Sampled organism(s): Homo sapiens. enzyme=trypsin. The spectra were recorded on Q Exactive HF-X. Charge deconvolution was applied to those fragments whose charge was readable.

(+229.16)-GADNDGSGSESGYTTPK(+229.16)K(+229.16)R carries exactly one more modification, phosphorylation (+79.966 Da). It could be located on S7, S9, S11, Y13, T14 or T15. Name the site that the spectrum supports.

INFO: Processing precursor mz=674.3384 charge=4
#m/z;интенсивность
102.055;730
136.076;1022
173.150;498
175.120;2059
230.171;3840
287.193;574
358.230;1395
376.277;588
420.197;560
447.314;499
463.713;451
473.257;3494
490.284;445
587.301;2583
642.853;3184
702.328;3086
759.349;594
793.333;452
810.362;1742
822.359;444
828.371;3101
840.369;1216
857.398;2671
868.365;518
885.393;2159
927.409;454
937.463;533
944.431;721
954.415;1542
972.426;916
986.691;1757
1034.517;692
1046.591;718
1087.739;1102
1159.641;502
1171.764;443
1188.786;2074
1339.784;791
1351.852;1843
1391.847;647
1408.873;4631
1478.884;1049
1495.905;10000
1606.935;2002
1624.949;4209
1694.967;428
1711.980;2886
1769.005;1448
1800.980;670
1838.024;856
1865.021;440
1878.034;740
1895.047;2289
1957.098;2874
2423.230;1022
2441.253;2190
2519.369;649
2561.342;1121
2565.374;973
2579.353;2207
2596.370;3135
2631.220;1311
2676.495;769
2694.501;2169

ion(s): y11 at 1711.980 and y12 at 1769.005 | fits: S7 | does not fit: S9. y9 at 1495.905, y10 at 1624.949 and y11 at 1711.980 can be explained by S7 but not by S11. Looking at y8 at 1408.873, y9 at 1495.905 and y10 at 1624.949, the match is with S7, not with Y13. S7 is the modified position, so the peptide reads (+229.16)-GADNDGS(+79.97)GSESGYTTPK(+229.16)K(+229.16)R.

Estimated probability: 95%
Ion assignments: imm(E) (102.055); imm(Y) (136.076); y1 (175.120); tag ion (230.171); b1 (287.193); b2 (358.230); b3 (473.257); b4 (587.301); b5 (702.328); b6 (759.349); b7-H3PO4 (828.371); b8-H3PO4 (885.393); b9-H3PO4 (972.426); y4 (986.691); y5 (1087.739); y6-NH3 (1171.764); y6 (1188.786); y7 (1351.852); y8-NH3 (1391.847); y8 (1408.873); y9-NH3 (1478.884); y9 (1495.905); y10-H2O (1606.935); y10 (1624.949); y11-NH3 (1694.967); y11 (1711.980); y12 (1769.005); y13-H3PO4 (1838.024); y14-H3PO4 (1895.047)